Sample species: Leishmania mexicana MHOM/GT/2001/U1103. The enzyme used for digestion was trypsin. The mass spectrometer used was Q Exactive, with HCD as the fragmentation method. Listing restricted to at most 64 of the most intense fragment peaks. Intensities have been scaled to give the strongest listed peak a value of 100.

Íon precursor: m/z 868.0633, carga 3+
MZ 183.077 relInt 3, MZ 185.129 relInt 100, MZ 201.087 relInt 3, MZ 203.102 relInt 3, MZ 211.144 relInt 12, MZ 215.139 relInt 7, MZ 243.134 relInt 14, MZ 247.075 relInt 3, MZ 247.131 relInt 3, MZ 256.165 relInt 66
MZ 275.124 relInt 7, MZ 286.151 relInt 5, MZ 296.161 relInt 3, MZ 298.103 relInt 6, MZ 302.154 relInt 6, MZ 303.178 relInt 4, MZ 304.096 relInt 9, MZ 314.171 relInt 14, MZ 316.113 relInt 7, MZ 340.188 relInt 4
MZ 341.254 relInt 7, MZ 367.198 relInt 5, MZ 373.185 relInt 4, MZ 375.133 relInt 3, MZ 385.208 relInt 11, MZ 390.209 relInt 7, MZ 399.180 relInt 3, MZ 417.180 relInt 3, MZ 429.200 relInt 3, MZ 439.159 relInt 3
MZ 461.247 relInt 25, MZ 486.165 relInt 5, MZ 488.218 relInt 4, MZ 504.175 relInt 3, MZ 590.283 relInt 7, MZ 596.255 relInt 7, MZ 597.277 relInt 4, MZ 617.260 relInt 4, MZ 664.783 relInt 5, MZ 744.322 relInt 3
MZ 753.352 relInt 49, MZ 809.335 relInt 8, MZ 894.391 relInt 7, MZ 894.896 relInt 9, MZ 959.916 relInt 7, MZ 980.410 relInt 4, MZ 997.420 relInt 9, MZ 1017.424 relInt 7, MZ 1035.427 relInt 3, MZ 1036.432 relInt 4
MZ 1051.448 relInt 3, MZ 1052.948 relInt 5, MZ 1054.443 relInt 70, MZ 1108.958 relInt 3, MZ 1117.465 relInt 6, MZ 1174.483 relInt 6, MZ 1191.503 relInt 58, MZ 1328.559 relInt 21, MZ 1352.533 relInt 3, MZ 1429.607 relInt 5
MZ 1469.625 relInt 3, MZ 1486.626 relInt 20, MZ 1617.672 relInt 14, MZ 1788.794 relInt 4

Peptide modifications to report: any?
No.

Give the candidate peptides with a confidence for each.
LAALEADMGLMGTHHGEDYEASQR - 0.99

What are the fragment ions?
* 185.129 = b2
* 1054.443 = y9
* 256.165 = b3
* 1191.503 = y10
* 753.352 = y6
* 461.247 = y4
* 1328.559 = y11
* 1486.626 = y13
* 243.134 = int. LE
* 1617.672 = y14
* 314.171 = int. ALE
* 385.208 = int. AALE
* 304.096 = int. DMG
* 894.896 = y16++ iso1
* 997.420 = y8
* 809.335 = y14++
* 215.139 = int. LE-CO
* 316.113 = int. EAD
* 894.391 = y16++
* 590.283 = y5
* 390.209 = y3
* 596.255 = y10++
* 275.124 = int. HH
* 959.916 = y17++
* 1017.424 = y18++
* 1117.465 = y20++
* 298.103 = int. EAD-H2O
* 302.154 = int. MGL
* 1174.483 = y10-NH3
* 1052.948 = y19++
* 1429.607 = y12
* 664.783 = y11++
* 286.151 = y2-NH3
* 1036.432 = y9-H2O
* 303.178 = y2
* 373.185 = y3-NH3
* 247.075 = int. DM
* 201.087 = int. EA
* 296.161 = int. ALE-H2O
* 417.180 = int. DMGL
* 375.133 = int. ADMG
* 1108.958 = y20-NH3++
* 247.131 = int. HH-CO
* 183.077 = int. EA-H2O
* 439.159 = int. HGED
* 429.200 = int. LEAD

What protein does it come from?
Uncharacterized protein (LMXM_30_1680, E9B1W8), residues 172 to 195.